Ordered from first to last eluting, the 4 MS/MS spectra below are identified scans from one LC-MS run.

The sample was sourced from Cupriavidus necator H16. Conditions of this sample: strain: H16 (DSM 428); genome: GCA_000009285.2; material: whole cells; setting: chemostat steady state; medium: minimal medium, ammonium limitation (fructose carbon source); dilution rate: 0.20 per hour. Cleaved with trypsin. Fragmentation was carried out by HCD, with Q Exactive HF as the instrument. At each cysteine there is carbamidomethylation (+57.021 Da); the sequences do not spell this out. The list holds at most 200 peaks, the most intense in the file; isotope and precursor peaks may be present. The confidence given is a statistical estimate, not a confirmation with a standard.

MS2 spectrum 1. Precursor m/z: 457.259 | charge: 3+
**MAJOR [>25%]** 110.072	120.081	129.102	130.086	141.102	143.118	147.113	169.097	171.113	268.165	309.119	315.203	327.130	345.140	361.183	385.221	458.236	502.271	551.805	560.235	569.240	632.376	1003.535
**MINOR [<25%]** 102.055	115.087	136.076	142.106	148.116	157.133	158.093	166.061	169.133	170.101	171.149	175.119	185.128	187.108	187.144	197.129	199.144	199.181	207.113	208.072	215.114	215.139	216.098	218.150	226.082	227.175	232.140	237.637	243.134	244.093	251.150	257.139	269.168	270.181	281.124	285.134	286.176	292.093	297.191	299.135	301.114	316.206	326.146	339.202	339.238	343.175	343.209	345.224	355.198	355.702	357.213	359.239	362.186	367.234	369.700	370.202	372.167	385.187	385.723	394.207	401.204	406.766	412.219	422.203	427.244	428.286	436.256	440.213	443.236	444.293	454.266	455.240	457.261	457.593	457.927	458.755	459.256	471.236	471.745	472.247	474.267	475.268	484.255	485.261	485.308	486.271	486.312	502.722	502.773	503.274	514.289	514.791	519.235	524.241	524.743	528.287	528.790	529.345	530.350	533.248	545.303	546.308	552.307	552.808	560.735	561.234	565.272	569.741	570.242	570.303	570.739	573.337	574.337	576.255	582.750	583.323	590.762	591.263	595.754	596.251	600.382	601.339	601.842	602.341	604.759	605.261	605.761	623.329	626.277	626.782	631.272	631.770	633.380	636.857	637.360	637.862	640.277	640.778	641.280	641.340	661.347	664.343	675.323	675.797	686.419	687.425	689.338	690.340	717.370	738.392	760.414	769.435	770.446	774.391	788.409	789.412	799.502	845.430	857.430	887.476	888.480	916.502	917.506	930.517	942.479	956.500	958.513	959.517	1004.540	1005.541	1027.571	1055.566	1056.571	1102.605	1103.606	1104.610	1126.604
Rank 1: PAVVSFHFGLPAK
Match confidence: 99%
PTMs: none
Observed mass: 1368.755 Da
Fragment assignments:
110.07: immonium H
120.08: immonium F
129.10: y1-18
130.09: y1-17
141.10: a2
142.11: a2 13C
143.12: int. AV-28
147.11: y1
148.12: y1 13C
169.10: b2
170.10: b2 13C
171.11: int. AV
171.15: int. VV-28
187.11: int. VS
199.14: int. VV
218.15: y2
257.14: int. FH-28
268.17: b3
269.17: b3 13C
270.18: int. AVV
285.13: int. FH
286.18: int. VVS
297.19: y3-18
315.20: y3
316.21: y3 13C
339.20: int. GLPA
339.24: a4
357.21: int. AVVS
367.23: b4
369.70: b7^2
370.20: b7^2 13C
372.17: int. SFH
385.22: y7^2
385.72: y7^2 13C
428.29: y4
436.26: b5-18
443.24: b8^2
454.27: b5
455.24: int. HFGL
457.26: parent^3
457.59: parent^3 13C
457.93: parent^3 13C2
471.24: int. VSFH
471.75: b9^2
472.25: b9^2 13C
485.31: y5
486.31: y5 13C
502.27: y9^2
502.77: y9^2 13C
503.27: y9^2 13C2
519.24: int. SFHF
528.29: b10^2
528.79: b10^2 13C
551.81: y10^2
552.31: y10^2 13C
552.81: y10^2 13C2
573.34: a6
574.34: a6 13C
583.32: b6-18
601.34: b6
602.34: b6 13C
632.38: y6
633.38: y6 13C
636.86: y12^2
637.36: y12^2 13C
637.86: y12^2 13C2
738.39: b7
769.44: y7
916.50: y8
917.51: y8 13C
942.48: b9
1003.54: y9
1004.54: y9 13C
1005.54: y9 13C2
1027.57: a10
1055.57: b10
1056.57: b10 13C
1102.61: y10
1103.61: y10 13C
1104.61: y10 13C2

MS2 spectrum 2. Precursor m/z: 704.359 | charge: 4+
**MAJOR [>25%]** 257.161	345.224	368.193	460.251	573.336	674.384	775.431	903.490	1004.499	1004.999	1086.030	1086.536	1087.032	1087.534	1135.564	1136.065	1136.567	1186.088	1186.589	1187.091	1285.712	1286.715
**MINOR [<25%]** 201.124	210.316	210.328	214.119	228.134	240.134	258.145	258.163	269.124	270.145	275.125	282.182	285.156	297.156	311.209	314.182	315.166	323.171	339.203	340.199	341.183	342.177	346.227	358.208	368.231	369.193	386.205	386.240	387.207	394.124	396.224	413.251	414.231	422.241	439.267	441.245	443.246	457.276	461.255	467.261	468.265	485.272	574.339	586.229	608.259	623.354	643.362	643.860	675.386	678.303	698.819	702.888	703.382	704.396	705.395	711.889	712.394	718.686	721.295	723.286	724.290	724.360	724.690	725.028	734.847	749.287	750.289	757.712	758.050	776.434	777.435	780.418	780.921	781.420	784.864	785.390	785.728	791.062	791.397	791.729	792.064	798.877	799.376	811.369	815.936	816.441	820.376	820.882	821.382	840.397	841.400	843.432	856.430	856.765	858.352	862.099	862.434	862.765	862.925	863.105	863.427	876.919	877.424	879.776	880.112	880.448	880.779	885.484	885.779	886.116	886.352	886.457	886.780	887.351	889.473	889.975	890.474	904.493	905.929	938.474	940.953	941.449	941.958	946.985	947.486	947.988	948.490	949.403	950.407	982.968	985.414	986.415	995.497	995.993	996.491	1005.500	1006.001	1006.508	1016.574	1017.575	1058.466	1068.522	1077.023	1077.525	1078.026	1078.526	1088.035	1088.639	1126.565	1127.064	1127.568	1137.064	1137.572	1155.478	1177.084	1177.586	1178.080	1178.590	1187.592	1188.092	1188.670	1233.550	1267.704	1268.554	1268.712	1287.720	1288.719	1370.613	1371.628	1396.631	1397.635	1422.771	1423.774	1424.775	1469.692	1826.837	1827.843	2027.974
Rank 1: GVAGGVTVYDDFAHHPTAIQTTLDGLR selected as M+3
Match confidence: 99%
PTMs: none
Observed mass: 2813.407 Da (M+3 peak)
Fragment assignments:
201.12: int. VT
214.12: int. GGV
228.13: b3
240.13: int. GVT-18
257.16: a4
258.15: int. GVT
258.16: a4 13C
270.15: int. PTA
275.13: int. HH
285.16: b4
314.18: a5
315.17: int. GGVT
342.18: b5
345.22: y3
346.23: y3 13C
394.12: int. YDD
413.25: a6
441.25: b6
443.25: y8-18^2
460.25: y4
461.26: y4 13C
573.34: y5
574.34: y5 13C
623.35: b8-18
643.36: y12^2
643.86: y12^2 13C
674.38: y6
675.39: y6 13C
711.89: y13^2
712.39: y13^2 13C
724.36: y19^3
724.69: y19^3 13C
725.03: y19^3 13C2
775.43: y7
776.43: y7 13C
777.44: y7 13C2
780.42: y14^2
780.92: y14^2 13C
781.42: y14^2 13C2
791.06: y21^3
791.40: y21^3 13C
791.73: y21^3 13C2
792.06: y21^3 13C3
815.94: y15^2
816.44: y15^2 13C
862.10: y24^3
862.43: y24^3 13C
862.77: y24^3 13C2
863.11: y24^3 13C3
879.78: b26^3
880.11: b26^3 13C
880.45: b26^3 13C2
880.78: b26^3 13C3
885.48: y8-18
885.78: y25^3
886.12: y25^3 13C
886.46: y8-17
889.47: y16^2
889.98: y16^2 13C
890.47: y16^2 13C2
903.49: y8
904.49: y8 13C
938.47: y17-17^2
946.99: y17^2
947.49: y17^2 13C
947.99: y17^2 13C2
948.49: y17^2 13C3
995.50: y18-18^2
995.99: y18-17^2
996.49: y18-17^2 13C
1004.50: y18^2
1005.00: y18^2 13C
1005.50: y18^2 13C2
1006.00: y18^2 13C3
1016.57: y9
1017.58: y9 13C
1077.02: y19-18^2
1077.53: y19-17^2
1078.03: y19-17^2 13C
1078.53: y19-17^2 13C2
1086.03: y19^2
1086.54: y19^2 13C
1087.03: y19^2 13C2
1087.53: y19^2 13C3
1126.57: y20-18^2
1127.06: y20-18^2 13C
1127.57: y20-18^2 13C2
1135.56: y20^2
1136.07: y20^2 13C
1136.57: y20^2 13C2
1137.06: y20^2 13C3
1177.08: y21-18^2
1177.59: y21-17^2
1178.08: y21-17^2 13C
1178.59: y21-17^2 13C2
1186.09: y21^2
1186.59: y21^2 13C
1187.09: y21^2 13C2
1187.59: y21^2 13C3
1267.70: y12-18
1268.71: y12-18 13C
1285.71: y12
1286.72: y12 13C
1287.72: y12 13C2
1288.72: y12 13C3
1422.77: y13
1423.77: y13 13C
1424.78: y13 13C2

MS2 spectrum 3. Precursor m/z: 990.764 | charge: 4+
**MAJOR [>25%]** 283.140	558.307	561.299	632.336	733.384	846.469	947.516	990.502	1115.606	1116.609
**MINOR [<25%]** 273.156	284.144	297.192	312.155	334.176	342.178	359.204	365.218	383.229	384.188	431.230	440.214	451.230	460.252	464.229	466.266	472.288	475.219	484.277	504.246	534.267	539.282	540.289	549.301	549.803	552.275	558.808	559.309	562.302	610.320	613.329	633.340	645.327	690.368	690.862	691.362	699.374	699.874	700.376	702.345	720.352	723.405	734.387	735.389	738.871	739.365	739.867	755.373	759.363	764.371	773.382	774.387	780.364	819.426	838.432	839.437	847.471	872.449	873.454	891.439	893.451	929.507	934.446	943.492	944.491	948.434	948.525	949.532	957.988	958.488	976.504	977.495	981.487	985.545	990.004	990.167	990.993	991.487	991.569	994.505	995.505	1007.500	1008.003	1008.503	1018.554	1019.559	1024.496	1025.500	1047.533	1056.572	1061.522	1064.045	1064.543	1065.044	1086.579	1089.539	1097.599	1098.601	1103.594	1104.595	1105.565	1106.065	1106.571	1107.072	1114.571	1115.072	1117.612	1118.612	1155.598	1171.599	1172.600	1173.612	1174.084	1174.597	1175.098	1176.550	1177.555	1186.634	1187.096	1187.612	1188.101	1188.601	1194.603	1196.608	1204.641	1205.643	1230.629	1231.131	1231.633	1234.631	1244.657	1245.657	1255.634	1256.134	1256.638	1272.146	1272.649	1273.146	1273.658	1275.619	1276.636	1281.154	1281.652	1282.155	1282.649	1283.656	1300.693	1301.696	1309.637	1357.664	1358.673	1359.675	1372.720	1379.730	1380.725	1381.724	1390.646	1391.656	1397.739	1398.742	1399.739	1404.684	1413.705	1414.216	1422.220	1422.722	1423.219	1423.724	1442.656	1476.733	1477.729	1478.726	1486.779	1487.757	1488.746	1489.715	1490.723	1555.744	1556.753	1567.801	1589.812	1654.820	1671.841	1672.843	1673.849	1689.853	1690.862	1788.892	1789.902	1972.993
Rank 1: GIYPVDGAVALDGEPLPAEHM(ox)VVLTPGQPATLTATTPSR selected as M+2
Match confidence: 98%
PTMs: oxidation on M21
Observed mass: 3959.027 Da (M+2 peak)
Fragment assignments:
283.14: int. PGQ
284.14: int. PGQ 13C
312.16: int. PVD
334.18: b3
342.18: y3-17
359.20: y3
383.23: int. PATL
384.19: int. TPGQ
431.23: b4
440.21: int. PVDGA
451.23: int. PGQPA
460.25: y4
475.22: int. YPVD
484.28: int. PATLT
539.28: int. PVDGAV
540.29: int. PVDGAV 13C
549.30: y11-18^2
549.80: y11-18^2 13C
552.28: int. PGQPAT
558.31: y11^2
558.81: y11^2 13C
559.31: y11^2 13C2
561.30: y5
562.30: y5 13C
613.33: y12-18^2
632.34: y6
633.34: y6 13C
645.33: b6
690.37: y14-18^2
690.86: y14-17^2
691.36: y14-17^2 13C
699.37: y14^2
699.87: y14^2 13C
700.38: y14^2 13C2
702.35: b7
733.38: y7
734.39: y7 13C
735.39: y7 13C2
755.37: b8-18
773.38: b8
774.39: b8 13C
846.47: y8
847.47: y8 13C
872.45: b9
873.45: b9 13C
929.51: y9-18
943.49: b10
944.49: b10 13C
947.52: y9
948.53: y9 13C
949.53: y9 13C2
1018.55: y10
1019.56: y10 13C
1056.57: b11
1097.60: y11-18
1098.60: y11-18 13C
1115.61: y11
1116.61: y11 13C
1117.61: y11 13C2
1118.61: y11 13C3
1171.60: b12
1172.60: b12 13C
1173.61: b12 13C2
1174.08: b23^2
1187.61: y23-17^2
1230.63: b24^2
1231.13: b24^2 13C
1231.63: b24^2 13C2
1272.15: b25-18^2
1272.65: b25-18^2 13C
1273.15: b25-18^2 13C2
1273.66: b25-18^2 13C3
1281.15: b25^2
1281.65: b25^2 13C
1282.16: b25^2 13C2
1282.65: b25^2 13C3
1300.69: y13
1301.70: y13 13C
1357.66: b14
1358.67: b14 13C
1359.68: b14 13C2
1379.73: y14-18
1380.73: y14-17
1381.72: y14-17 13C
1397.74: y14
1398.74: y14 13C
1399.74: y14 13C2
1413.71: b28-17^2
1414.22: b28-17^2 13C
1422.22: b28^2
1422.72: b28^2 13C
1423.22: b28^2 13C2
1423.72: b28^2 13C3
1567.80: b16

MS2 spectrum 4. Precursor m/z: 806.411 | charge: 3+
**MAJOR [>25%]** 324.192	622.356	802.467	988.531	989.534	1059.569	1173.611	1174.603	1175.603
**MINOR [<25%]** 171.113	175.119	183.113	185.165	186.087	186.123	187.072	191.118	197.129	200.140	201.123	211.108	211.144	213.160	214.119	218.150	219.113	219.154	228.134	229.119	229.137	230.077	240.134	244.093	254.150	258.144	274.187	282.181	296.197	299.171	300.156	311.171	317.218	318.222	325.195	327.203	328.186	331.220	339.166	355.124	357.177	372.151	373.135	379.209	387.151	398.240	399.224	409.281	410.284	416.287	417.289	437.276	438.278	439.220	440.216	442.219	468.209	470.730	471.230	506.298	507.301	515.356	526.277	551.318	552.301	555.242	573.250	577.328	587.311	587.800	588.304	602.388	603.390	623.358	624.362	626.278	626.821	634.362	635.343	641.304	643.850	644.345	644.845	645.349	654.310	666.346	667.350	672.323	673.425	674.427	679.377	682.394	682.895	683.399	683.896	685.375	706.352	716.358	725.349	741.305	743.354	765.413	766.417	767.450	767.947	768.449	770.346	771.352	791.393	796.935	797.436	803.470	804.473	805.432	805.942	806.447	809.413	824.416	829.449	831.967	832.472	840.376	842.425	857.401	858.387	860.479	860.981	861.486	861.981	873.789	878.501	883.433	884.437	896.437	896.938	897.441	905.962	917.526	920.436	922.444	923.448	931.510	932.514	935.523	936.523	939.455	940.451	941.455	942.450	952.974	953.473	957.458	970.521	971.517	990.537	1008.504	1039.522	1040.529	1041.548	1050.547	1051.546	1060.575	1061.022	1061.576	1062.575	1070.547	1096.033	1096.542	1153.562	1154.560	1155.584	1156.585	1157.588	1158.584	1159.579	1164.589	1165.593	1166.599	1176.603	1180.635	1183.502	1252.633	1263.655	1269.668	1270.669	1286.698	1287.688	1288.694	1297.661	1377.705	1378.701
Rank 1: HGALFDELGVNVNN(deam)GLVNLYEK selected as M+1
Match confidence: 90%
PTMs: deamidation on N14
Observed mass: 2416.211 Da (M+1 peak)
Fragment assignments:
211.11: y3-18^2
258.14: y2-18
379.21: b4
439.22: y3
442.22: b8^2
470.73: b9^2
471.23: b9^2 13C
526.28: b5
552.30: y4
626.82: b12^2
641.30: b6
666.35: y5
667.35: y5 13C
765.41: y6
766.42: y6 13C
770.35: b7
771.35: b7 13C
860.48: y7-18
861.49: y7-18 13C
878.50: y7
883.43: b8
884.44: b8 13C
922.44: b9-18
923.45: b9-18 13C
935.52: y8
936.52: y8 13C
940.45: b9
941.46: b9 13C
942.45: b9 13C2
1039.52: b10
1040.53: b10 13C
1050.55: y9
1051.55: y9 13C
1153.56: b11
1154.56: b11 13C
1164.59: y10
1165.59: y10 13C
1166.60: y10 13C2
1252.63: b12
1263.66: y11
1377.71: y12
1378.70: y12 13C